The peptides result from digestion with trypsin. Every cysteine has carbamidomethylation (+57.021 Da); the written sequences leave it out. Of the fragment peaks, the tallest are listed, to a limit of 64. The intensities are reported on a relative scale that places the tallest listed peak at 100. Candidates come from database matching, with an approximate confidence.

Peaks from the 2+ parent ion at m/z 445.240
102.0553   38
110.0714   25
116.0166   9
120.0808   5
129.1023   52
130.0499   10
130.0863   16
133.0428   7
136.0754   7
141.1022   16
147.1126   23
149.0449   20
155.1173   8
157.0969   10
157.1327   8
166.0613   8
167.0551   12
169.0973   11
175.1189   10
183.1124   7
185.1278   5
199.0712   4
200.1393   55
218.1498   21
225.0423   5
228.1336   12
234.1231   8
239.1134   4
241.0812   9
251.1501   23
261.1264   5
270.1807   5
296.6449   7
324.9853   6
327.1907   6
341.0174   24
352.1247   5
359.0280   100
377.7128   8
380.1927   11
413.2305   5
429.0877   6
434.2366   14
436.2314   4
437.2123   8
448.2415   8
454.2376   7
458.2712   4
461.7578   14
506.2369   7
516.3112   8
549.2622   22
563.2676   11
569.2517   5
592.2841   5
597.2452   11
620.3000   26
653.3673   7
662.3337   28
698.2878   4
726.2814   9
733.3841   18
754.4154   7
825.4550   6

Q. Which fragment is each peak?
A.
- 175.12: y1 +R
- 434.24: y4 +GTT
- 549.26: y5 +D
- 620.30: y6 +A
- 733.38: y7 +L
- 157.10: b2 +GV
- 270.18: b3 +L
- 129.10: a2
- 436.23: precursor-H2O(2+)

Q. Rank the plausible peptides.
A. GVLADGTTR
Estimated confidence: 99%
Probable second peptide in the scan: IHEGCEEPATHNALAK, 4+, precursor 444.96. Ions: y1 147.11, y2 218.15, b2 251.15, b3 380.19, b4 437.21, y5 516.31, b5 597.25, y7 754.42, y8 825.46